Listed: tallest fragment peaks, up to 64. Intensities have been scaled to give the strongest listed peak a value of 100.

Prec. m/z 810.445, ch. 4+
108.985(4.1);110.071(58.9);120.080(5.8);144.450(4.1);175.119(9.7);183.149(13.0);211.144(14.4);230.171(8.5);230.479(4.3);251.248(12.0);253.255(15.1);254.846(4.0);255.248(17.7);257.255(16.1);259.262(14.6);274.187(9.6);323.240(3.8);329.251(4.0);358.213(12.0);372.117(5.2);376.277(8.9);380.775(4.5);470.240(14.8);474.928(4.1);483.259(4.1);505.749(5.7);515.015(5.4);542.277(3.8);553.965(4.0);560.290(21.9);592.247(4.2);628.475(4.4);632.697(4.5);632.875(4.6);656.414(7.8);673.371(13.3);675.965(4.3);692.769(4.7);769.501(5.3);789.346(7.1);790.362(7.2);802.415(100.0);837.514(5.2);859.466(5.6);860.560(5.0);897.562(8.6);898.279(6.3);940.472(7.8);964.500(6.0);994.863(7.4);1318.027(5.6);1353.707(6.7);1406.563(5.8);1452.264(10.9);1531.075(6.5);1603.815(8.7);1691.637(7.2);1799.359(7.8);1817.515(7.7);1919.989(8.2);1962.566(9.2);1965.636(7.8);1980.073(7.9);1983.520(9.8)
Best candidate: [+229.1629]-DNTIEHLLPLFLTQLK[+229.1629]DEC[+57.0215]PEVR - 0.90
PTMs: a TMT 6/10/11-plex tag on the N-terminus, a TMT 6/10/11-plex tag on K16 and carbamidomethylation on C19; Calculated mass: 3237.7473 Da; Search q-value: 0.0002; Protein: Serine/threonine-protein phosphatase 2A regulatory subunit A (MGAL_10B028679, A0A8B6HB25); Protein's organism: Mytilus galloprovincialis
Peak annotations: imm H at 110.071 | imm F at 120.080 | y1 at 175.119 | internal LP-CO at 183.149 | internal LP at 211.144 | tag ion at 230.171 | y2 at 274.187 | internal PLF at 358.213 | b6++ at 470.240 | y4-NH3 at 483.259 | b3-H2O at 542.277 | b3 at 560.290 | b4 at 673.371 | b5 at 802.415

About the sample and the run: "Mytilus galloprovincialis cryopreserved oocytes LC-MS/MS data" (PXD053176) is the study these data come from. Material from Mytilus galloprovincialis was analysed. Protein digestion was performed with trypsin. These spectra were measured on LTQ Orbitrap Elite.